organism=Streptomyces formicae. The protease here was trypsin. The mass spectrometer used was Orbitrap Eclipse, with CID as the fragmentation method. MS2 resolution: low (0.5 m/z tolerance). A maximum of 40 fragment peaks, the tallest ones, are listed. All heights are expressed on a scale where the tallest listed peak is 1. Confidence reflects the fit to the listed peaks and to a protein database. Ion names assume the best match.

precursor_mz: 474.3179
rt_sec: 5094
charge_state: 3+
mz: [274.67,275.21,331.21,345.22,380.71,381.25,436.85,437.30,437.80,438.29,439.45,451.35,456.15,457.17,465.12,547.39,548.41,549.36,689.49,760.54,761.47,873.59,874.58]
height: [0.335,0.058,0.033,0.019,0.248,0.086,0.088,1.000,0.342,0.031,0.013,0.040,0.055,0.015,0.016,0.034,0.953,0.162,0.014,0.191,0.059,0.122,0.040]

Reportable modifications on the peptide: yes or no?
Yes, it carries a TMTpro tag on the N-terminus and a TMTpro tag on K8.

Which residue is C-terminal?
That is lysine (K).

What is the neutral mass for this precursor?
It comes to 1419.932 Da, via (m/z − 1.00728) × 3.

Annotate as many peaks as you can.
451.35 (y1 +K[TMTpro]); 548.41 (y2 +P); 274.67 (y2(2+)); 331.21 (y3(2+) +L); 689.49 (b4); 760.54 (b5 +A); 380.71 (b5(2+)); 873.59 (b6 +L); 437.30 (b6(2+)); 549.36 (y2 iso1); 761.47 (b5 iso1); 874.58 (b6 iso1)

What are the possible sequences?
[TMTpro]-SLLAALPK[TMTpro]
Conf.: near certain, 99%

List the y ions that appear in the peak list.
y1, y2 and y3.

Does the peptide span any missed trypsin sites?
None were missed.